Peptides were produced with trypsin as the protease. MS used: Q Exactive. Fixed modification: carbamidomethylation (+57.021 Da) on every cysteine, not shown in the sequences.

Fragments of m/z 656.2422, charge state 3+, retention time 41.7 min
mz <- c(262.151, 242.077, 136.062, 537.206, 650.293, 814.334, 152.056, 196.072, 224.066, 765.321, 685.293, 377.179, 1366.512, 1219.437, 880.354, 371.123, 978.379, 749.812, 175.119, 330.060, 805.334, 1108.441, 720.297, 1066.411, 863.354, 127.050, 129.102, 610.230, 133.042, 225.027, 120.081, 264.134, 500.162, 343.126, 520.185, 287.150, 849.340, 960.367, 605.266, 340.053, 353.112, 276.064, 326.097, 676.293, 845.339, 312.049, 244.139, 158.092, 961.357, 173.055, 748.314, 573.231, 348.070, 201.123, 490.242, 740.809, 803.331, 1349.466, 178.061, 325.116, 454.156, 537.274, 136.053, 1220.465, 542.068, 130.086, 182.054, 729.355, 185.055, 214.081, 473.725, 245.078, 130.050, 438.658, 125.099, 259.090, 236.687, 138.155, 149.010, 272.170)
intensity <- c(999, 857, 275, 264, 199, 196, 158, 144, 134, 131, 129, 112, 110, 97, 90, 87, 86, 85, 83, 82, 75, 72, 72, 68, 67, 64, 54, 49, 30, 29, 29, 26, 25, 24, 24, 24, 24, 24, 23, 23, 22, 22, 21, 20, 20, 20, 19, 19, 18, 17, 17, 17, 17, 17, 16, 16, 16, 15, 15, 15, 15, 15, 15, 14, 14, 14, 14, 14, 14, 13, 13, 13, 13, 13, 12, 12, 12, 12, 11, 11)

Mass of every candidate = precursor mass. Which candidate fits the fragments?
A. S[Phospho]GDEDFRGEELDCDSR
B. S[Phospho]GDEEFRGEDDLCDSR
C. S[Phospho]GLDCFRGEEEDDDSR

Option: B; peptide: S[Phospho]GDEEFRGEDDLCDSR. b and y ions matched in the spectrum: 9 for A, 13 for B and 4 for C.

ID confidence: 0.99
Labelled peaks: 175.119 y1 | 262.151 y2 | 377.179 y3 | 537.206 y4 | 650.293 y5 | 765.321 y6 | 880.354 y7 | 1066.411 y9 | 685.293 y11++ | 749.812 y12++ | 814.334 y13++ | 225.027 b2 | 340.053 b3 | 158.092 y1-NH3 | 244.139 y2-H2O | 520.185 y4-NH3 | 676.293 y11-H2O++ | 740.809 y12-H2O++ | 805.334 y13-H2O++ | 127.050 b2-H3PO4 | 242.077 b3-H3PO4 | 371.123 b4-H3PO4 | 500.162 b5-H3PO4 | 803.331 b7-H3PO4 | 1219.437 b11-H3PO4 | 610.230 b11-H3PO4++ | 173.055 int(GD) | 245.078 int(DE) | 259.090 int(EE) | 276.064 int(CD) | 490.242 int(EFRG) | 120.081 Imm-F | 133.042 Imm-C(cam)